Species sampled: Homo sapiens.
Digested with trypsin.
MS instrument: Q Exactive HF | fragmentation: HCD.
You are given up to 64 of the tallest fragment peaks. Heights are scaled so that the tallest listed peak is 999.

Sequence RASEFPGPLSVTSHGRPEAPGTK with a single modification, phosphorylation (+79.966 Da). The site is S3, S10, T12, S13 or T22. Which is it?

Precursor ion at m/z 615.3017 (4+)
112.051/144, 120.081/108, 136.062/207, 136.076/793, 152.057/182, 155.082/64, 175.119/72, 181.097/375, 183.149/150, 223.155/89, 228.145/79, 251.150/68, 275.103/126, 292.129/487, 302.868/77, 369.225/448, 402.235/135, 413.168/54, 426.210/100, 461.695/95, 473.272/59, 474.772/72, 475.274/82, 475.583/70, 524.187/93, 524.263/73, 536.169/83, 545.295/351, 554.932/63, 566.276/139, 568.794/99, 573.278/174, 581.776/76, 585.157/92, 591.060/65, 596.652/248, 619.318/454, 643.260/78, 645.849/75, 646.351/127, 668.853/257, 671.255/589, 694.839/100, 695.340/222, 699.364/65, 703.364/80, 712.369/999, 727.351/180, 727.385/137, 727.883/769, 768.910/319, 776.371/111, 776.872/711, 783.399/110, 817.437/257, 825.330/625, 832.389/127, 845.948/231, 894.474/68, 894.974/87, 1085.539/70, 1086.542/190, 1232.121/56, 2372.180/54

Ion evidence (b5 at 671.255, y14^2 at 712.369 and b7 at 825.330) fits S3, not S10. When tested against b5 at 671.255, y14^2 at 712.369 and b7 at 825.330, the placement at S3 holds and the placement at T12 does not. Fits S3, not S13: b5 at 671.255, y14^2 at 712.369 and b7 at 825.330. Position of the modification: S3. Written out: RAS(ph)EFPGPLSVTSHGRPEAPGTK.

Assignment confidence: 99%
Matched peaks: {"712.369": "y14^2", "825.330": "b7", "671.255": "b5", "619.318": "y12^2", "545.295": "y16^3", "768.910": "y15^2", "668.853": "y13^2", "817.437": "y16^2", "596.652": "y18^3", "845.948": "y17^2", "727.351": "b7-H3PO4", "573.278": "b5-H3PO4", "402.235": "y4", "120.081": "immonium F", "426.210": "b4-H3PO4", "568.794": "y11^2", "461.695": "b8^2", "524.187": "b4", "894.974": "y18^2 13C", "703.364": "y14-H2O^2", "228.145": "b2", "643.260": "a5", "894.474": "y18^2", "699.364": "y7", "155.082": "int PG", "473.272": "y5", "413.168": "b7^2"}